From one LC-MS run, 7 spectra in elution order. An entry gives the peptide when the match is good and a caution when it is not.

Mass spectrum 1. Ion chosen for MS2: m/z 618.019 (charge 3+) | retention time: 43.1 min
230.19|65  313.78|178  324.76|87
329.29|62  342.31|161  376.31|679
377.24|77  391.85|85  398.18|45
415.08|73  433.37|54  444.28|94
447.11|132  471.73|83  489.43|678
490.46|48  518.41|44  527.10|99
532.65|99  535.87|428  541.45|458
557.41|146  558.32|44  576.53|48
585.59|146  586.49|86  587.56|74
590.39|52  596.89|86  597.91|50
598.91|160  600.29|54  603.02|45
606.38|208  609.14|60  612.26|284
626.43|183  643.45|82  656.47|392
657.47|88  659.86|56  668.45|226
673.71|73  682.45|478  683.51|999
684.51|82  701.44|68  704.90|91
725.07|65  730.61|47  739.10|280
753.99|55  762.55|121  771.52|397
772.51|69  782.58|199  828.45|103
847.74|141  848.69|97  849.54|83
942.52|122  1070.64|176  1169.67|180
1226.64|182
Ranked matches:
- [TMT6plex]-VNNVN[Deamidated]GNQVGHLK[TMT6plex] | very likely
- [TMT6plex]-VN[Deamidated]NVNGNQVGHLK[TMT6plex] | long shot
The peaks do not settle the modification site.
Calculated monoisotopic mass: 1851.0368 Da; Share of listed intensity explained: 76%; Protein match: Helicase-like transcription factor (HLTF, Q14527)
Annotation under the best match:
230.19|65(unassigned)  313.78|178(y_3(2+))  324.76|87(unassigned)
329.29|62(b_1)  342.31|161(y_4(2+) or y_7(3+))  376.31|679(y_1)
377.24|77(y_1+i)  391.85|85(y_5(2+))  398.18|45(unassigned)
415.08|73(b_6(2+))  433.37|54(unassigned)  444.28|94(unassigned)
447.11|132(unassigned)  471.73|83(b_7(2+))  489.43|678(y_2)
490.46|48(y_2+i)  518.41|44(unassigned)  527.10|99(unassigned)
532.65|99(unassigned)  535.87|428(b_8(2+))  541.45|458(y_8(2+))
557.41|146(b_3)  558.32|44(b_3+i)  576.53|48(b_9-H2O(2+))
585.59|146(b_9(2+))  586.49|86(unassigned)  587.56|74(unassigned)
590.39|52(unassigned)  596.89|86(unassigned)  597.91|50(unassigned)
598.91|160(y_9(2+))  600.29|54(unassigned)  603.02|45(unassigned)
606.38|208(unassigned)  609.14|60(unassigned)  612.26|284(precursor-H2O(3+))
626.43|183(y_3)  643.45|82(unassigned)  656.47|392(b_4)
657.47|88(b_4+i)  659.86|56(unassigned)  668.45|226(unassigned)
673.71|73(unassigned)  682.45|478(b_11(2+))  683.51|999(y_4)
684.51|82(y_4+i)  701.44|68(unassigned)  704.90|91(unassigned)
725.07|65(unassigned)  730.61|47(unassigned)  739.10|280(b_12(2+))
753.99|55(unassigned)  762.55|121(y_12(2+))  771.52|397(b_5)
772.51|69(b_5+i)  782.58|199(y_5)  828.45|103(b_6)
847.74|141(unassigned)  848.69|97(unassigned)  849.54|83(unassigned)
942.52|122(b_7)  1070.64|176(b_8)  1169.67|180(b_9)
1226.64|182(b_10)

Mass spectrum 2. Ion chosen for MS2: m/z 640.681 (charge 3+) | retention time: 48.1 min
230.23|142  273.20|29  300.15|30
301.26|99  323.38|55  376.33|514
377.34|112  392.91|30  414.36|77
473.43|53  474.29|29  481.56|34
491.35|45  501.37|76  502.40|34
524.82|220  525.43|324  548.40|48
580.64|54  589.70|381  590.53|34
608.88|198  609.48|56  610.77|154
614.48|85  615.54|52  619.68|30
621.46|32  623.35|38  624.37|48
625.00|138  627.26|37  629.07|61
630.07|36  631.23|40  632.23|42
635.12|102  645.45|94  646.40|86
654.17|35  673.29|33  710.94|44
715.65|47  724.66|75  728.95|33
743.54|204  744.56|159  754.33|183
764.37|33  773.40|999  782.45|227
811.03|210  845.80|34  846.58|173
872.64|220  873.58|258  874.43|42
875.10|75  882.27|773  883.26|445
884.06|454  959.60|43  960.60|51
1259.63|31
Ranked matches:
- [TMT6plex]-ALSIEESC[Carbamidomethyl]RPGDK[TMT6plex] | near certain
Calculated monoisotopic mass: 1919.0188 Da; Share of listed intensity explained: 31%; Protein match: Succinate dehydrogenase [ubiquinone] flavoprotein subunit, mitochondrial (SDHA, P31040)
Annotation:
230.23|142(unassigned)  273.20|29(a_1)  300.15|30(unassigned)
301.26|99(b_1)  323.38|55(y_4(2+))  376.33|514(y_1)
377.34|112(y_1+i)  392.91|30(unassigned)  414.36|77(b_2)
473.43|53(unassigned)  474.29|29(unassigned)  481.56|34(y_6(2+))
491.35|45(y_2)  501.37|76(b_3)  502.40|34(b_3+i)
524.82|220(y_7(2+))  525.43|324(unassigned)  548.40|48(y_3)
580.64|54(unassigned)  589.70|381(y_8(2+))  590.53|34(unassigned)
608.88|198(unassigned)  609.48|56(unassigned)  610.77|154(unassigned)
614.48|85(b_4)  615.54|52(unassigned)  619.68|30(unassigned)
621.46|32(unassigned)  623.35|38(unassigned)  624.37|48(unassigned)
625.00|138(unassigned)  627.26|37(unassigned)  629.07|61(unassigned)
630.07|36(unassigned)  631.23|40(unassigned)  632.23|42(unassigned)
635.12|102(precursor-H2O(3+))  645.45|94(y_4)  646.40|86(unassigned)
654.17|35(unassigned)  673.29|33(unassigned)  710.94|44(unassigned)
715.65|47(unassigned)  724.66|75(unassigned)  728.95|33(unassigned)
743.54|204(b_5)  744.56|159(unassigned)  754.33|183(y_11(2+))
764.37|33(unassigned)  773.40|999(unassigned)  782.45|227(unassigned)
811.03|210(unassigned)  845.80|34(unassigned)  846.58|173(unassigned)
872.64|220(b_6)  873.58|258(unassigned)  874.43|42(unassigned)
875.10|75(unassigned)  882.27|773(unassigned)  883.26|445(unassigned)
884.06|454(unassigned)  959.60|43(b_7)  960.60|51(unassigned)
1259.63|31(unassigned)

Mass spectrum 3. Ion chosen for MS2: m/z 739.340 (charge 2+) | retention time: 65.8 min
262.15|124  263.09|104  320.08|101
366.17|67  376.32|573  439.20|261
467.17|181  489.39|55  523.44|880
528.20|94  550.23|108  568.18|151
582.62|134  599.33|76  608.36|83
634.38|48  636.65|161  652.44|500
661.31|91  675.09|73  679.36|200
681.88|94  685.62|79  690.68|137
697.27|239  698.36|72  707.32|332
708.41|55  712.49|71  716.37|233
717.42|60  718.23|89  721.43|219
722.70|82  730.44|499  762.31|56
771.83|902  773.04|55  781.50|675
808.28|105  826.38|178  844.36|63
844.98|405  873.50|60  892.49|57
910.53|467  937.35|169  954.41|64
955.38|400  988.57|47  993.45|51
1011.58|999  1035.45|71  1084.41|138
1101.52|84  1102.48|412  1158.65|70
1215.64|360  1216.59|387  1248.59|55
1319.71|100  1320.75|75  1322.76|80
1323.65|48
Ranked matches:
- DM[Oxidation]GFTEEEFK[TMT6plex] | near certain
Calculated monoisotopic mass: 1476.6646 Da; Share of listed intensity explained: 64%; Protein match: Adenosine deaminase (ADA, P00813)
Annotation:
262.15|124(unassigned)  263.09|104(b_2)  320.08|101(b_3)
366.17|67(unassigned)  376.32|573(y_1)  439.20|261(a_4)
467.17|181(b_4)  489.39|55(unassigned)  523.44|880(y_2)
528.20|94(unassigned)  550.23|108(b_5-H2O)  568.18|151(b_5)
582.62|134(unassigned)  599.33|76(y_8-H2O(2+))  608.36|83(y_8(2+))
634.38|48(y_3-H2O)  636.65|161(unassigned)  652.44|500(y_3)
661.31|91(unassigned)  675.09|73(unassigned)  679.36|200(b_6-H2O)
681.88|94(y_9(2+))  685.62|79(unassigned)  690.68|137(unassigned)
697.27|239(b_6)  698.36|72(b_6+i)  707.32|332(unassigned)
708.41|55(unassigned)  712.49|71(unassigned)  716.37|233(unassigned)
717.42|60(unassigned)  718.23|89(unassigned)  721.43|219(unassigned)
722.70|82(unassigned)  730.44|499(precursor-H2O(2+))  762.31|56(unassigned)
771.83|902(unassigned)  773.04|55(unassigned)  781.50|675(y_4)
808.28|105(b_7-H2O)  826.38|178(b_7)  844.36|63(unassigned)
844.98|405(unassigned)  873.50|60(unassigned)  892.49|57(y_5-H2O)
910.53|467(y_5)  937.35|169(b_8-H2O)  954.41|64(unassigned)
955.38|400(b_8)  988.57|47(unassigned)  993.45|51(y_6-H2O)
1011.58|999(y_6)  1035.45|71(unassigned)  1084.41|138(b_9-H2O)
1101.52|84(unassigned)  1102.48|412(b_9)  1158.65|70(y_7)
1215.64|360(y_8)  1216.59|387(unassigned)  1248.59|55(unassigned)
1319.71|100(unassigned)  1320.75|75(unassigned)  1322.76|80(unassigned)
1323.65|48(unassigned)

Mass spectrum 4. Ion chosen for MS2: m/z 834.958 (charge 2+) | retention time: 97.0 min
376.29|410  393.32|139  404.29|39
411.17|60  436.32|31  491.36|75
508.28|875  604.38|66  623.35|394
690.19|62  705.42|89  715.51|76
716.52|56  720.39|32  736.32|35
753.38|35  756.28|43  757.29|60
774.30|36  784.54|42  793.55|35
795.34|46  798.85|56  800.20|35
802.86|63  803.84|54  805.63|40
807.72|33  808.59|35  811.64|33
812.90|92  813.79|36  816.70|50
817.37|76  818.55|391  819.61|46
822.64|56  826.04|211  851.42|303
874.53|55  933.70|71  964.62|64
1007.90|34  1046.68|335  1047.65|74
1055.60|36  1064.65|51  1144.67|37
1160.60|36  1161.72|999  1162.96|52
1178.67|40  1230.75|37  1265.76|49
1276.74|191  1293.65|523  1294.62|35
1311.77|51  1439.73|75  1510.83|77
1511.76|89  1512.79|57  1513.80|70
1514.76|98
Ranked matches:
- [TMT6plex]-YN[Deamidated]DIDLTIDK[TMT6plex] | near certain
Calculated monoisotopic mass: 1667.9024 Da; Share of listed intensity explained: 70%; Protein match: Glutamate--cysteine ligase catalytic subunit (GCLC, P48506)
Annotation:
376.29|410(y_1)  393.32|139(b_1)  404.29|39(unassigned)
411.17|60(unassigned)  436.32|31(unassigned)  491.36|75(unassigned)
508.28|875(b_2)  604.38|66(y_3)  623.35|394(b_3)
690.19|62(unassigned)  705.42|89(y_4)  715.51|76(unassigned)
716.52|56(unassigned)  720.39|32(unassigned)  736.32|35(b_4)
753.38|35(unassigned)  756.28|43(unassigned)  757.29|60(unassigned)
774.30|36(unassigned)  784.54|42(unassigned)  793.55|35(unassigned)
795.34|46(unassigned)  798.85|56(unassigned)  800.20|35(unassigned)
802.86|63(unassigned)  803.84|54(unassigned)  805.63|40(unassigned)
807.72|33(unassigned)  808.59|35(unassigned)  811.64|33(unassigned)
812.90|92(unassigned)  813.79|36(unassigned)  816.70|50(unassigned)
817.37|76(unassigned)  818.55|391(y_5)  819.61|46(y_5+i)
822.64|56(unassigned)  826.04|211(precursor-H2O(2+))  851.42|303(b_5)
874.53|55(unassigned)  933.70|71(y_6)  964.62|64(b_6)
1007.90|34(unassigned)  1046.68|335(y_7)  1047.65|74(unassigned)
1055.60|36(unassigned)  1064.65|51(unassigned)  1144.67|37(y_8-NH3)
1160.60|36(b_8-H2O)  1161.72|999(y_8)  1162.96|52(unassigned)
1178.67|40(b_8)  1230.75|37(unassigned)  1265.76|49(unassigned)
1276.74|191(y_9)  1293.65|523(b_9)  1294.62|35(b_9+i)
1311.77|51(unassigned)  1439.73|75(unassigned)  1510.83|77(unassigned)
1511.76|89(unassigned)  1512.79|57(unassigned)  1513.80|70(unassigned)
1514.76|98(unassigned)

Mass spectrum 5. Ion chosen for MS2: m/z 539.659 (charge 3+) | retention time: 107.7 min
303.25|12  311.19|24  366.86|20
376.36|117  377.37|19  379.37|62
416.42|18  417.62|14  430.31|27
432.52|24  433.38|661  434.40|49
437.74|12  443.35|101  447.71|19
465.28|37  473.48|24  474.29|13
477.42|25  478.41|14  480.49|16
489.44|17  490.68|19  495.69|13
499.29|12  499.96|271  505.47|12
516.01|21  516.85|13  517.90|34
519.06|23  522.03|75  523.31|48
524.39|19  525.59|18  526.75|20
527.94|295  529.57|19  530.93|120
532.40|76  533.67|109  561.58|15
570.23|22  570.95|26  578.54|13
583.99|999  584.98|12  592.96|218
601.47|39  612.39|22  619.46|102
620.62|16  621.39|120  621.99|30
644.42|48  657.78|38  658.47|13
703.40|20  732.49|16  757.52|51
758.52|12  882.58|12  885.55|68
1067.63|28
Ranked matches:
- [TMT6plex]-N[Deamidated]GEILQISVGK[TMT6plex] | very likely
Calculated monoisotopic mass: 1615.9551 Da; Share of listed intensity explained: 71%; Protein match: Thioredoxin-related transmembrane protein 4 (TMX4, Q9H1E5)
Annotation:
303.25|12(unassigned)  311.19|24(unassigned)  366.86|20(y_5(2+))
376.36|117(y_1)  377.37|19(y_1+i)  379.37|62(b_5(2+))
416.42|18(unassigned)  417.62|14(unassigned)  430.31|27(unassigned)
432.52|24(unassigned)  433.38|661(y_2)  434.40|49(unassigned)
437.74|12(unassigned)  443.35|101(b_6(2+))  447.71|19(unassigned)
465.28|37(unassigned)  473.48|24(unassigned)  474.29|13(unassigned)
477.42|25(unassigned)  478.41|14(unassigned)  480.49|16(unassigned)
489.44|17(unassigned)  490.68|19(unassigned)  495.69|13(unassigned)
499.29|12(unassigned)  499.96|271(b_7(2+))  505.47|12(unassigned)
516.01|21(unassigned)  516.85|13(unassigned)  517.90|34(unassigned)
519.06|23(unassigned)  522.03|75(unassigned)  523.31|48(unassigned)
524.39|19(unassigned)  525.59|18(unassigned)  526.75|20(unassigned)
527.94|295(unassigned)  529.57|19(unassigned)  530.93|120(unassigned)
532.40|76(y_3)  533.67|109(precursor-H2O(3+))  561.58|15(unassigned)
570.23|22(unassigned)  570.95|26(unassigned)  578.54|13(unassigned)
583.99|999(b_9-H2O(2+))  584.98|12(unassigned)  592.96|218(b_9(2+))
601.47|39(y_4-H2O)  612.39|22(b_10-H2O(2+))  619.46|102(y_4)
620.62|16(y_4+i)  621.39|120(b_10(2+))  621.99|30(unassigned)
644.42|48(b_4)  657.78|38(unassigned)  658.47|13(unassigned)
703.40|20(unassigned)  732.49|16(y_5)  757.52|51(b_5)
758.52|12(b_5+i)  882.58|12(unassigned)  885.55|68(b_6)
1067.63|28(b_8-H2O)

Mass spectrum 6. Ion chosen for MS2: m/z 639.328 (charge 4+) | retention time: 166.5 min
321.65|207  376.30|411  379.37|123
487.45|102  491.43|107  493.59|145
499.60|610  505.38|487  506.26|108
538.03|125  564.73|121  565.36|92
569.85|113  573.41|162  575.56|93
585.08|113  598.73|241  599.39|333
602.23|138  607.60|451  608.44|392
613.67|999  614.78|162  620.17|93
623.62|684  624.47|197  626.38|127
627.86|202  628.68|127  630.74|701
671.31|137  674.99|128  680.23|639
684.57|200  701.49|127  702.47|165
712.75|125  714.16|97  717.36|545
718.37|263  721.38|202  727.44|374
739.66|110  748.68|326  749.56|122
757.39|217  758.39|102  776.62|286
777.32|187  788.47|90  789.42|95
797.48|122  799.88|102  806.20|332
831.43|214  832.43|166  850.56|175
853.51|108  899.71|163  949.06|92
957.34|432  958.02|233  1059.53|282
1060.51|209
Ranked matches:
- [TMT6plex]-WWDNLN[Deamidated]HLNQFVDHEK[TMT6plex] | toss-up
- [TMT6plex]-WWDN[Deamidated]LNHLNQFVDHEK[TMT6plex] | long shot
- [TMT6plex]-WWDNLNHLN[Deamidated]QFVDHEK[TMT6plex] | long shot
The peaks do not settle the modification site.
Protein match: Isopentenyl-diphosphate Delta-isomerase 1 (IDI1, Q13907)
Annotation under the best match:
321.65|207(unassigned)  376.30|411(y_1)  379.37|123(y_4(2+))
487.45|102(unassigned)  491.43|107(unassigned)  493.59|145(unassigned)
499.60|610(y_10(3+))  505.38|487(y_2)  506.26|108(y_2+i)
538.03|125(unassigned)  564.73|121(unassigned)  565.36|92(unassigned)
569.85|113(unassigned)  573.41|162(unassigned)  575.56|93(unassigned)
585.08|113(unassigned)  598.73|241(unassigned)  599.39|333(unassigned)
602.23|138(unassigned)  607.60|451(unassigned)  608.44|392(unassigned)
613.67|999(y_13(3+))  614.78|162(unassigned)  620.17|93(unassigned)
623.62|684(y_8(2+))  624.47|197(unassigned)  626.38|127(unassigned)
627.86|202(unassigned)  628.68|127(unassigned)  630.74|701(unassigned)
671.31|137(unassigned)  674.99|128(unassigned)  680.23|639(y_9(2+))
684.57|200(unassigned)  701.49|127(unassigned)  702.47|165(unassigned)
712.75|125(unassigned)  714.16|97(unassigned)  717.36|545(b_3)
718.37|263(b_3+i)  721.38|202(unassigned)  727.44|374(unassigned)
739.66|110(unassigned)  748.68|326(y_10(2+))  749.56|122(unassigned)
757.39|217(y_4)  758.39|102(y_4+i)  776.62|286(b_10(2+))
777.32|187(unassigned)  788.47|90(unassigned)  789.42|95(unassigned)
797.48|122(unassigned)  799.88|102(unassigned)  806.20|332(y_11(2+))
831.43|214(b_4)  832.43|166(unassigned)  850.56|175(unassigned)
853.51|108(unassigned)  899.71|163(b_12(2+))  949.06|92(unassigned)
957.34|432(b_13(2+))  958.02|233(unassigned)  1059.53|282(b_6)
1060.51|209(b_6+i)

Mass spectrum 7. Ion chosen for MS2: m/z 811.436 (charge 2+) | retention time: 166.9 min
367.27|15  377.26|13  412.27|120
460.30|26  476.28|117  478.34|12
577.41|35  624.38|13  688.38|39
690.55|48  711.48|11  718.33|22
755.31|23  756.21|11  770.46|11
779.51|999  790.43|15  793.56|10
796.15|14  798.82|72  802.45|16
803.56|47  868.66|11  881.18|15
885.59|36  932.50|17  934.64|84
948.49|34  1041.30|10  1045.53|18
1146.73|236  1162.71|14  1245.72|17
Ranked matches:
- [TMT6plex]-FTVLLMPN[Deamidated]GPM[Oxidation]R | near certain
Calculated monoisotopic mass: 1620.8571 Da; Share of listed intensity explained: 30%; Protein match: Proliferation-associated protein 2G4 (PA2G4, Q9UQ80)
Annotation:
367.27|15(unassigned)  377.26|13(b_1)  412.27|120(unassigned)
460.30|26(b_2-H2O)  476.28|117(y_4)  478.34|12(b_2)
577.41|35(b_3)  624.38|13(unassigned)  688.38|39(y_6)
690.55|48(b_4)  711.48|11(unassigned)  718.33|22(unassigned)
755.31|23(unassigned)  756.21|11(unassigned)  770.46|11(unassigned)
779.51|999(unassigned)  790.43|15(unassigned)  793.56|10(unassigned)
796.15|14(unassigned)  798.82|72(unassigned)  802.45|16(unassigned)
803.56|47(b_5)  868.66|11(unassigned)  881.18|15(unassigned)
885.59|36(unassigned)  932.50|17(unassigned)  934.64|84(b_6)
948.49|34(unassigned)  1041.30|10(unassigned)  1045.53|18(unassigned)
1146.73|236(b_8)  1162.71|14(unassigned)  1245.72|17(unassigned)

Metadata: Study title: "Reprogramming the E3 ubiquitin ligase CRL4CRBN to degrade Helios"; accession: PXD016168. Sample origin: Homo sapiens. Experimental condition: run type: fraction series; strain: Jurkat; material: cells; health: T-cell acute lymphoblastic leukemia cell line; time: 4 hours; tmt channels: vehicle (DMSO) x3, ALV1 1 µM, ALV2 1 µM; fraction: 23. Proteins were digested with trypsin. Instrument = Orbitrap Fusion Lumos; fragmentation = CID. Fragment m/z values are accurate only to about 0.5.